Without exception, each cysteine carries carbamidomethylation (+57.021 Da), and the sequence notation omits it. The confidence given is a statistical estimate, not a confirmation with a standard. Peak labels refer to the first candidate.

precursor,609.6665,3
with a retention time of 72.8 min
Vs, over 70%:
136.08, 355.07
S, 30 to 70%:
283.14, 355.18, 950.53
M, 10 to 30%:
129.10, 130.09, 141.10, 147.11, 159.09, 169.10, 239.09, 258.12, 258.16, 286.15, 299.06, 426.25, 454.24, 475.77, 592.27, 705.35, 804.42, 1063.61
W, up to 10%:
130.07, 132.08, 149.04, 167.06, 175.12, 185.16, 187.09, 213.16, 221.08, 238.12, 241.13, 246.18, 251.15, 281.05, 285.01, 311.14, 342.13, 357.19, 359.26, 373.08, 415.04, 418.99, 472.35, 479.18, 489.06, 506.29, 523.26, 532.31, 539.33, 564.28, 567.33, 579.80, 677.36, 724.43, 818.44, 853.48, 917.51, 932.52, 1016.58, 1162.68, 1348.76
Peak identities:
- y1 +K, 147.11
- y2 +V, 246.18
- y3 +L, 359.26
- y4 +L, 472.35
- y6 +DH, 724.43
- y7 +E, 853.48
- y8 +P, 950.53
- y8++, 475.77
- y9 +L, 1063.61
- y9++, 532.31
- y10 +V, 1162.68
- y11 +W, 1348.76
- y13+++ +PA, 506.29
- b2 +YF, 311.14
- y1-H2O, 129.10
- y1-NH3, 130.09
- y8-H2O, 932.52
- a2, 283.14
- int PA-CO, 141.10
- int PA, 169.10
- int VL-CO, 185.16
- int VL, 213.16
- int HL, 251.15
- int AW, 258.12
- int WV-CO, 258.16
- int WV, 286.15
- int PED, 342.13
- int PAW, 355.18
- int AWV, 357.19
- int PAWV, 454.24
- int PAWVL, 567.33
- int PEDHL, 592.27
- int PEDHLL, 705.35
- Imm-Y, 136.08
- Imm-W, 159.09
Interpretation: YFPAWVLPEDHLLVK
Probability correct: 0.99
Modifications: none
Chemical formula: C91H131N19O21
Monoisotopic mass: 1825.9767 Da
Precursor mass error: +0.5 ppm
Bonds covered: 11 of 14
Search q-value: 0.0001
Order not shown by the fragments: Y1-F2, P3-A4, D10-H11

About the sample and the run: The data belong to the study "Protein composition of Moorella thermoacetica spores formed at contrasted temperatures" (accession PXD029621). The biological material was derived from Moorella thermoacetica ATCC 39073. The study asks how sporulation temperature affects the structure and protein composition of Moorella thermoacetica spores. Spores were produced at the optimal (55 °C) or low-limit (45 °C) temperature, and total spore protein extracts were compared by label-free shotgun proteomics on three biological replicates per temperature. Sample details: strain: ATCC 39073; material: spores; treatment: sporulation at 55 °C; medium: meat liver agar; extract: total spore protein extract. Protease used: trypsin. Fragmentation by HCD; spectra measured on Exactive Plus.